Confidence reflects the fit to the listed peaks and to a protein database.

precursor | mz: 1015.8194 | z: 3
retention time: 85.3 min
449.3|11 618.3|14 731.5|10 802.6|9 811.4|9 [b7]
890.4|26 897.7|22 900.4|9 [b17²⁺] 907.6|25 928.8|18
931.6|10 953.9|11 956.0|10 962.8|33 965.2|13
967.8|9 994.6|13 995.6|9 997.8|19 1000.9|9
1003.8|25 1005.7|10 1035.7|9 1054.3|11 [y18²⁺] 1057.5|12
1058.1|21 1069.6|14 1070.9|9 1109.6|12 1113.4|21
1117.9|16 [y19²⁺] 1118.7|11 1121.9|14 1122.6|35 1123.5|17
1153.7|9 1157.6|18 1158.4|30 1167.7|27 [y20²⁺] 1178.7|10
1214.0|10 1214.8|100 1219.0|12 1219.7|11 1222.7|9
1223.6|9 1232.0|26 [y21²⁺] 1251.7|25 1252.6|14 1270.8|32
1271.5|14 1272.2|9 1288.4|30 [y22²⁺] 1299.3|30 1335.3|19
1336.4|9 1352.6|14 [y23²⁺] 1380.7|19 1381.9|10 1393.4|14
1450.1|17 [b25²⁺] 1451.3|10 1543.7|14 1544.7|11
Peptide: NDLQLQVQSEADSLADAEERC[+57.0215]D[+57.0215]QLIK [10%] or NDLQLQVQSEADSLADAEE[+57.0215]RC[+57.0215]DQLIK [10%] or NDLQLQVQSEAD[+57.0215]SLADAEERC[+57.0215]DQLIK [5%] or NDLQLQVQSE[+57.0215]ADSLADAEERC[+57.0215]DQLIK [5%] or something unlisted [70%]
The doubt is over which residue is modified.
Measured neutral mass: 3044.436 Da

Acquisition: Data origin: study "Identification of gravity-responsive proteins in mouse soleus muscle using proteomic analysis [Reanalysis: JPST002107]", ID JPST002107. Organism: Mus musculus. The sample: strain: C57BL/6J; material: soleus muscle; treatment: hindlimb unloading. The protein sample was treated with trypsin for digestion. The peptides were measured on LTQ Orbitrap Elite. Fragment tolerance: 0.5 m/z.